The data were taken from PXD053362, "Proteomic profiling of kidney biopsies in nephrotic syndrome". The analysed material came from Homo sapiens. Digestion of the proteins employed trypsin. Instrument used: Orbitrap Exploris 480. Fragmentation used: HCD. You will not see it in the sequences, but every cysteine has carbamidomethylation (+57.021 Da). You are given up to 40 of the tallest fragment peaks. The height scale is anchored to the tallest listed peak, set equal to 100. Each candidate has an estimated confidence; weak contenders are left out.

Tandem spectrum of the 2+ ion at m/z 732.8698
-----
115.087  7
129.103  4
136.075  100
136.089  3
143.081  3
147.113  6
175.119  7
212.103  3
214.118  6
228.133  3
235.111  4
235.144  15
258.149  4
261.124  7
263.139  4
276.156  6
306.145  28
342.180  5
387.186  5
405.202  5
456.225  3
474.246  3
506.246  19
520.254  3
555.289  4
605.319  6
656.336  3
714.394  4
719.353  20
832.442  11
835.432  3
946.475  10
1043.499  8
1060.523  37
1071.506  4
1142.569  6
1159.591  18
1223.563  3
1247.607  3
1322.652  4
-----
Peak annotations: 136.075 Imm-Y, 1060.523 b10, 306.145 b3, 719.353 y6, 506.246 y4, 1159.591 y10, 235.144 internal YV-CO, 832.442 y7, 946.475 y8, 1043.499 b10-NH3, 115.087 a2, 276.156 y2, 214.118 internal VN, 1142.569 y10-NH3, 147.113 y1, 605.319 y5, 405.202 y3, 387.186 y3-H2O, 342.180 internal NNL, 263.139 internal YV, 129.103 y1-H2O, 258.149 y2-H2O, 1322.652 y11, 228.133 internal NL, 143.081 b2
Possible identities:
1. AAYVNNLNVTEEK - 0.99
Modifications: none
Formula: C63H101N17O23
Calculated monoisotopic mass: 1463.7256 Da
Precursor error: -0.4 ppm
Explained intensity: 85%
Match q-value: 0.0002
Source protein: Superoxide dismutase [Mn], mitochondrial (SOD2, P04179)
Order not shown by the fragments: V4-N5